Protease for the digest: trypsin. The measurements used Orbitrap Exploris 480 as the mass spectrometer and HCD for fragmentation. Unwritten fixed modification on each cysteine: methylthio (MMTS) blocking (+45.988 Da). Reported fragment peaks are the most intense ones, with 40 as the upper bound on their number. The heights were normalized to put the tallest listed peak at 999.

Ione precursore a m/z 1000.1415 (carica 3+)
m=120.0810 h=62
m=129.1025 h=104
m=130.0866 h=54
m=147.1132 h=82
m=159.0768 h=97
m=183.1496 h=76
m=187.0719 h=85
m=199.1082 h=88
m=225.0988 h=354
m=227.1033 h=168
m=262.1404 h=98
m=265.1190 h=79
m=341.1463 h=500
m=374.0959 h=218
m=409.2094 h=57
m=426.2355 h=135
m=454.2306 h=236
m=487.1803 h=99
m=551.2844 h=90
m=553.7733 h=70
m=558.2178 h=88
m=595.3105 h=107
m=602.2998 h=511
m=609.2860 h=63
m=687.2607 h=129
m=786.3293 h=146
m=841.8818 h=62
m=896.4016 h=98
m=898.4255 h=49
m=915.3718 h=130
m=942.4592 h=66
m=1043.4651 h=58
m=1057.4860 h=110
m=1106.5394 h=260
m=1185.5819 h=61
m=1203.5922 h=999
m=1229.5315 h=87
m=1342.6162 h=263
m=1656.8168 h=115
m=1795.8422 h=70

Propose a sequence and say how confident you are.
1. SHCIAEVEKDAIPENLPPLTADFAEDK - near certain, 99%

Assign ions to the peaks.
147.1132: y(1) +K
262.1404: y(2) +D
609.2860: y(5) +FAE
896.4016: y(8) +TAD
1106.5394: y(10) +PL
553.7733: y(10)^2
1203.5922: y(11) +P
602.2998: y(11)^2
1656.8168: y(15)
225.0988: b(2) +SH
374.0959: b(3) +C
487.1803: b(4) +I
558.2178: b(5) +A
687.2607: b(6) +E
786.3293: b(7) +V
915.3718: b(8) +E
1043.4651: b(9) +K
1229.5315: b(11) +DA
1342.6162: b(12) +I
841.8818: b(15)^2 +PEN
1795.8422: b(16) +L
898.4255: b(16)^2
129.1025: y(1)-18
130.0866: y(1)-17
1185.5819: y(11)-18
159.0768: internal-DA-28
187.0719: internal-DA
199.1082: internal-PE-28
227.1033: internal-PE
341.1463: internal-PEN
454.2306: internal-IPEN
551.2844: internal-PENLP
595.3105: internal-PPLTAD
120.0810: imm F

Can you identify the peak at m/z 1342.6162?
m/z 1342.6162: b(12), the first 12 residues (SHCIAEVEKDAI), charge 1+.

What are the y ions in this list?
y1, y2, y5, y8, y10, y11 and y15.

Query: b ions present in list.
b2, b3, b4, b5, b6, b7, b8, b9, b11, b12, b15 and b16.